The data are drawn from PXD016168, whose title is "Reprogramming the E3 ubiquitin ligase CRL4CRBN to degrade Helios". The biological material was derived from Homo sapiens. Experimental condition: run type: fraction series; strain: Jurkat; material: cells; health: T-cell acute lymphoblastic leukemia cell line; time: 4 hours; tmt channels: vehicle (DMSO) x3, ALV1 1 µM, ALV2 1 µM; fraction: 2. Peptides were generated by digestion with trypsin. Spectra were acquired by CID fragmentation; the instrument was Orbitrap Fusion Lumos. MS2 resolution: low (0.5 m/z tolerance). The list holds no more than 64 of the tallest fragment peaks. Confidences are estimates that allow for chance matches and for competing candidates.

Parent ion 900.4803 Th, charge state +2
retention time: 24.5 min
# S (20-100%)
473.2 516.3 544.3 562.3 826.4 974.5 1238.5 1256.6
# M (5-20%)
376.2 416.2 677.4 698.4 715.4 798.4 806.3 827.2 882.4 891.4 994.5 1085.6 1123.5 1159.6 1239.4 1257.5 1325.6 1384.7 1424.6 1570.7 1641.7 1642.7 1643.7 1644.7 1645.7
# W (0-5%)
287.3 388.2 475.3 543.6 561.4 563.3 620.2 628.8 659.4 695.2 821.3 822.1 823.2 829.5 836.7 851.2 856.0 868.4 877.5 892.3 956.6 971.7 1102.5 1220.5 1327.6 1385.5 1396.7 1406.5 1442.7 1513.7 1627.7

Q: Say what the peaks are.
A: 287.3 b1 | 376.2 y1 | 388.2 a2 | 416.2 b2 | 473.2 b3 | 475.3 y2 | 516.3 a4 | 544.3 b4 | 562.3 y3 | 563.3 y3 M+1 | 628.8 y10++ | 659.4 y4-H2O | 677.4 y4 | 698.4 b6 | 798.4 a7 | 806.3 y5 | 826.4 b7 | 827.2 b7 M+1 | 877.5 y6 | 891.4 precursor-H2O++ | 956.6 y7-H2O | 974.5 y7 | 994.5 b9 | 1085.6 y8-NH3 | 1102.5 y8 | 1123.5 b10 | 1159.6 y9 | 1220.5 b11-H2O | 1238.5 b11 | 1239.4 b11 M+1 | 1256.6 y10 | 1257.5 y10 M+1 | 1325.6 b12 | 1327.6 y11 | 1384.7 y12 | 1385.5 y12 M+1 | 1396.7 a13 | 1424.6 b13 | 1513.7 y13

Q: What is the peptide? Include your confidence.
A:
* [TMT6plex]-GEGAPGQPAEDSVK[TMT6plex] (99%)

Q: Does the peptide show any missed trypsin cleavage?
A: No, none.

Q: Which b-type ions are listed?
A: b1, b2, b3, b4, b6, b7, b9, b10, b11, b12 and b13.